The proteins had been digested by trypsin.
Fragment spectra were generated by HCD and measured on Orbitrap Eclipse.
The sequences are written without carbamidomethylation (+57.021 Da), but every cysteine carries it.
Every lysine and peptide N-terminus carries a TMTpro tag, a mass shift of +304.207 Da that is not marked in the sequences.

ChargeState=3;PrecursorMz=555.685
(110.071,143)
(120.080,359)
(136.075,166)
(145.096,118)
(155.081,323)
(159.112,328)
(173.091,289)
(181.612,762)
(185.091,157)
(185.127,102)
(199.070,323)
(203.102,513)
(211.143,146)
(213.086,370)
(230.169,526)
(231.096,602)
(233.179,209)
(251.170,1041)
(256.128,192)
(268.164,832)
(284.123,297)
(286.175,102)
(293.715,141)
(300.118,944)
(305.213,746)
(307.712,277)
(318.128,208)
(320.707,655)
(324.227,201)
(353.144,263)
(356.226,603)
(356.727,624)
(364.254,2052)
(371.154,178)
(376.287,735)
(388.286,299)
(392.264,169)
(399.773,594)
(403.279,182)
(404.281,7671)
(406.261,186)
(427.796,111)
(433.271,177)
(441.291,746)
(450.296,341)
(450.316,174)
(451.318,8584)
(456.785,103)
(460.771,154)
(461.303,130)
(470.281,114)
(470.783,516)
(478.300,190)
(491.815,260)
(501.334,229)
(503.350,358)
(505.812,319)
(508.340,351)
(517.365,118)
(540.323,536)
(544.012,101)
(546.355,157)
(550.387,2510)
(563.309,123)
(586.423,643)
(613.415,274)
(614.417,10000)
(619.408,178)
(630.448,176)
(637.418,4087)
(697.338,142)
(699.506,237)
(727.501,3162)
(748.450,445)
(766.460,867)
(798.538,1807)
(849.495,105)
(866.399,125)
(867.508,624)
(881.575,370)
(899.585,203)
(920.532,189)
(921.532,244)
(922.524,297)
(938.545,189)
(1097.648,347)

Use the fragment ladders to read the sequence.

The precursor appears at m/z 555.685 with charge 3+; its neutral mass is 1664.033 Da.

y ladder as read from the C-terminus, with water plus a proton (19.018) as the base:
y1 451.318: +432.300 = K(+304.21)
y2 550.387: +99.069 = V
y3 637.418: +87.031 = S
y4 766.460: +129.042 = E
y5 867.508: +101.048 = T
y6 938.545: +71.037 = A
Between the last y ion and the whole peptide (MH+): 726.50 = an unread stretch

b ladder, starting at 1.007 for a proton, read from the N-terminus:
b1 404.281: +403.274 = V with the terminal +304.21
b2 501.334: +97.053 = P
b3 614.417: +113.083 = L/I
b4 727.501: +113.084 = L/I
b5 798.538: +71.037 = A
b6 899.585: +101.047 = T

The spectrum matches VPLLATESVK, whose calculated mass is 1664.037 Da. The masses do not tell L from I, so that choice is not read from the ladders.

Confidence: 0.99
Ions assigned: internal AT-CO 145.096, internal AT-H2O 155.081, internal AT 173.091, internal LA 185.127, internal TE-CO 203.102, internal PL 211.143, internal TE-H2O 213.086, internal TE 231.096, internal LAT-H2O 268.164, internal LAT 286.175, internal TES-H2O 300.118, cleaved tag 305.213, internal TES 318.128, internal PLL 324.227, a1 376.287, b1 404.281, y1 451.318, y6-H2O^2+ 460.771, b2 501.334, y2 550.387, a3 586.423, b3 614.417, y3-H2O 619.408, y3 637.418, a4 699.506, b4 727.501, y4-H2O 748.450, y4 766.460, b5 798.538, y5-H2O 849.495, y5 867.508, b6-H2O 881.575, b6 899.585, y6-H2O 920.532, y6 938.545, b8-H2O 1097.648